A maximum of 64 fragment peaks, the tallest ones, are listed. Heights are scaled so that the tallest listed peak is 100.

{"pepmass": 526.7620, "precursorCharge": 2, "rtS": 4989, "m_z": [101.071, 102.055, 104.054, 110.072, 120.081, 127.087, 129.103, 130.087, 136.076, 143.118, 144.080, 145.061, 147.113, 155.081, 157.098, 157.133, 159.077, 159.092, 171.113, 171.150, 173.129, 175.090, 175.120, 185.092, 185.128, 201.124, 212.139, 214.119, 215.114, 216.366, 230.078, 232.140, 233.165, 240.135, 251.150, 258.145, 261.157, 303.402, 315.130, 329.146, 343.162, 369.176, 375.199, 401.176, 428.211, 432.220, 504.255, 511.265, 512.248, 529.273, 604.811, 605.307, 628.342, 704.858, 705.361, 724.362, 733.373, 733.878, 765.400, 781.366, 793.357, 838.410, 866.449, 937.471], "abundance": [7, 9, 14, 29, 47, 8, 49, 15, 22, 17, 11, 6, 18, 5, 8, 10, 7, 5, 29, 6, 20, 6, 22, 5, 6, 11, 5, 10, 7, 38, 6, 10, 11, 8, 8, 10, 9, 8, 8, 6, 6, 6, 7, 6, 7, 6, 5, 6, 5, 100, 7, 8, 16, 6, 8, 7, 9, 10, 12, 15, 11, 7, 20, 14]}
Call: TGLGGYWGNK
Match probability: 90%
Mods: none
Formula: C48H69N13O14
Monoisotopic mass: 1051.5087 Da
Precursor error: +0.7 ppm
Matched intensity: 17%
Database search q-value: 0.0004
Precursor neutral mass: 1051.509 Da
Residues whose order the peaks leave open: T1-G2, G4-Y6, W7-G8
Fragment annotation:
- y1, 147.113
- y2, 261.157
- y4, 504.255
- y7, 781.366
- b2, 159.077
- y1-18, 129.103
- y1-17, 130.087
- imm Y, 136.076
- imm W, 159.092

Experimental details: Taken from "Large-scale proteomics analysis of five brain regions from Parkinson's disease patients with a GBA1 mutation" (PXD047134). Material from Homo sapiens was analysed. Conditions of this sample: material: brain tissue; clinical group: idiopathic Parkinson's disease. The protein sample was treated with trypsin for digestion. Instrument: Q Exactive HF, HCD.